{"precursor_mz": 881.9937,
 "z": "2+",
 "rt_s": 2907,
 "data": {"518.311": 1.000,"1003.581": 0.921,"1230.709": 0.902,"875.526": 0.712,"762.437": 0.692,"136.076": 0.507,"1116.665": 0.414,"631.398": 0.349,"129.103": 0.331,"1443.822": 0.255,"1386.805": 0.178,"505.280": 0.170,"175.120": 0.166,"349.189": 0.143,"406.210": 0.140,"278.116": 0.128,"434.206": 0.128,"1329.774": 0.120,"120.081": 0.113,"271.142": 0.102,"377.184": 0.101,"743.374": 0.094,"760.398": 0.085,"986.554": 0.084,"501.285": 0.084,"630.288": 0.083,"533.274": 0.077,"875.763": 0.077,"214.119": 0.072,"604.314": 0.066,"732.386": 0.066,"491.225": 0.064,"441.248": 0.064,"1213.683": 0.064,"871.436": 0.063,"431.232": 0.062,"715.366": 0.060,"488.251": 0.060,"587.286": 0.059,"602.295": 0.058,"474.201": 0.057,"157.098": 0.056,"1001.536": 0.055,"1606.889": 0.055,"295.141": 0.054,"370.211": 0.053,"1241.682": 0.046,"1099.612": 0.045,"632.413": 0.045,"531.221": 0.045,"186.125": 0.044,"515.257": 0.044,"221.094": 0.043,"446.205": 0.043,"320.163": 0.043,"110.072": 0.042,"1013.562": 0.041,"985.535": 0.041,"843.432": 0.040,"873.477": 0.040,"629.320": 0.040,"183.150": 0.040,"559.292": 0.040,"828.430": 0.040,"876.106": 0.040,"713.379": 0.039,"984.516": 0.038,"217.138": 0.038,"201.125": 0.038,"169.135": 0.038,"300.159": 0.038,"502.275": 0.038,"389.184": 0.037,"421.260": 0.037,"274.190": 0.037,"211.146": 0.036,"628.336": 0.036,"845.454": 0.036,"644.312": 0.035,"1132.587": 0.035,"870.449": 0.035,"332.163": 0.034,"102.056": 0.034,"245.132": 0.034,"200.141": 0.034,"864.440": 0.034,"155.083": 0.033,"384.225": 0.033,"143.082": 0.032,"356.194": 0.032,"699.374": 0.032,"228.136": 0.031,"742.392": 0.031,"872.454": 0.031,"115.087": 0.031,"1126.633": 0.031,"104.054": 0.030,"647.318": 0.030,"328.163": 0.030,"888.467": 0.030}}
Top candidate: GVYGGVNLQIMLPFVR
Certainty: very strong
Modified residues: none | Calculated monoisotopic mass: 1761.9600 Da | Intensity explained: 82% | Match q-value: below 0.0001 | From protein: Phosphoenolpyruvate synthase (DVU_1833, Q72B07) | Residues: 910-925
Peak annotations: imm M 104.054, imm F 120.081, a2 129.103, imm Y 136.076, b2 157.098, y1 175.120, internal LP-CO 183.150, internal VN-CO 186.125, internal NL-CO 200.141, internal LP 211.146, internal VN 214.119, internal IM-CO 217.138, internal YG 221.094, internal NL 228.136, internal IM 245.132, internal GVN 271.142, y2 274.190, internal YGG 278.116, b3 320.163, internal GGVN 328.163, a4 349.189, internal NLQ 356.194, b4 377.184, internal GVNL 384.225, a5 406.210, y3 421.260, b5 434.206, y4-NH3 501.285, a6 505.280, y4 518.311, b6 533.274, b7-NH3 630.288, y5 631.398, b7 647.318, b8-H2O 742.392, b8-NH3 743.374, b8 760.398, y6 762.437, b9-H2O 870.449, b9-NH3 871.436, parent-NH3++ 873.477, y7 875.526, b9 888.467, b10-NH3 984.516, y8-NH3 986.554, y8 1003.581, y9 1116.665, b11 1132.587, y10-NH3 1213.683, y10 1230.709, y11 1329.774, y12 1386.805, y13 1443.822, y14 1606.889

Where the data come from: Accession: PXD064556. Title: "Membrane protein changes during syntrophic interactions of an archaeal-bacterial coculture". The study's record names Nitratidesulfovibrio vulgaris str. Hildenborough and Methanococcus maripaludis S2. Experimental condition: material: whole cells; medium: CCMA medium, anaerobic, 37 °C; time: stationary phase. Protease for the digest: trypsin. Run on Orbitrap Exploris 480, fragmented with HCD.